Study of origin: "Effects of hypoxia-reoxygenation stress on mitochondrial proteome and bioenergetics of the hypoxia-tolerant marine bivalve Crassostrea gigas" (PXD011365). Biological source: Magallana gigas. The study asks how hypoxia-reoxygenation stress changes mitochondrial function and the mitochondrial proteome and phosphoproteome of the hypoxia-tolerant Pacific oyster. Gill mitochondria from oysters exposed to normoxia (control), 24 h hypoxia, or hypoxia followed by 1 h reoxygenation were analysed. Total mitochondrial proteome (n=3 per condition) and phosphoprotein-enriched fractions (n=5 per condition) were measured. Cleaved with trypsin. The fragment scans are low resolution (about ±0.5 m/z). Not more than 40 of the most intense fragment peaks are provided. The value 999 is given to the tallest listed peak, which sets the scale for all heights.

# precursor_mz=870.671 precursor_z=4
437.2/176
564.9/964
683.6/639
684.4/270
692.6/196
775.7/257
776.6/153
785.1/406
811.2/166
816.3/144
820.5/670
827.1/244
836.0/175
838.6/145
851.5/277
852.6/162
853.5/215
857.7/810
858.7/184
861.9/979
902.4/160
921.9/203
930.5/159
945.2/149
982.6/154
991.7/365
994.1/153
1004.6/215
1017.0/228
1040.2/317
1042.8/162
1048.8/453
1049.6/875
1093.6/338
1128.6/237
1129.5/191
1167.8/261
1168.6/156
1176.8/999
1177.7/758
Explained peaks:
437.2: y(3)
930.5: y(8)
1128.6: y(10)
564.9: y(10)^2
692.6: y(13)^2
683.6: b(12)^2
991.7: b(17)^2
1048.8: b(18)^2
1176.8: b(21)^2
982.6: b(17)-H2O^2
1129.5: y(10) 13C
Candidates:
1) LATEQSEEQVLHMEDLQDPGTPTGPPLEYVR [tentative, 60%]
Observed mass: 3478.655 Da